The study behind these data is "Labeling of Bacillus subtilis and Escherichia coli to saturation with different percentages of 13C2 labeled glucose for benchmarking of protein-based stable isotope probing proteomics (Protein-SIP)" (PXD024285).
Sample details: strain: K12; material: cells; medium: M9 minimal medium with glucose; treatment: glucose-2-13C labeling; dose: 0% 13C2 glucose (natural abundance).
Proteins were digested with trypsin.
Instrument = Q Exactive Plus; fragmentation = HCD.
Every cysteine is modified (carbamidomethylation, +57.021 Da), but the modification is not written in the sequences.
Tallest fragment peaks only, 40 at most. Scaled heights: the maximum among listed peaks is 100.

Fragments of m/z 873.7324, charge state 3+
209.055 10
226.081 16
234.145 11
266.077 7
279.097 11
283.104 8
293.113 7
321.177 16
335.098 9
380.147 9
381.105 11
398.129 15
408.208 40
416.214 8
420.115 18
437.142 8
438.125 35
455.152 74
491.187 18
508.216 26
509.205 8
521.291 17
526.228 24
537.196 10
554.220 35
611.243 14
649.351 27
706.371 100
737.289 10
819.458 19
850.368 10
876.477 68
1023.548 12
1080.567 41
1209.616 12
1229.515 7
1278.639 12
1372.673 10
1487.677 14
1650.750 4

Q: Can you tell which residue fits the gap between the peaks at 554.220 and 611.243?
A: The separation is 57.023, consistent with glycine (G) at residue mass 57.021.

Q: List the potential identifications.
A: (-17.03)-QNGDGVGGSITYDYEGFGIGGAISSSK
Confidence in the match: near certain

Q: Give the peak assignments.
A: b2-NH3 (209.06), b2 (226.08), y2 (234.15), b3-NH3 (266.08), internal YD (279.10), b3 (283.10), internal YE (293.11), y3 (321.18), internal TYD (380.15), b4-NH3 (381.11), b4 (398.13), y4 (408.21), b5-H2O (437.14), b5-NH3 (438.13), b5 (455.15), y5 (521.29), a6 (526.23), b6-NH3 (537.20), b6 (554.22), b7 (611.24), y7 (649.35), y8 (706.37), b9-H2O (737.29), y9 (819.46), b10-H2O (850.37), y10 (876.48), y11 (1023.55), y12 (1080.57), y13 (1209.62), b13-H2O (1229.52), y14 (1372.67), y16 (1650.75)

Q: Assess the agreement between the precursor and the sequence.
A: m/z (calc) = 873.7330; error = -0.7 ppm.

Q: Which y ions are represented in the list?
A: y2, y3, y4, y5, y7, y8, y9, y10, y11, y12, y13, y14 and y16.

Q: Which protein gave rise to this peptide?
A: Outer membrane porin C (ompC, P06996, Escherichia coli), residues 196 to 222.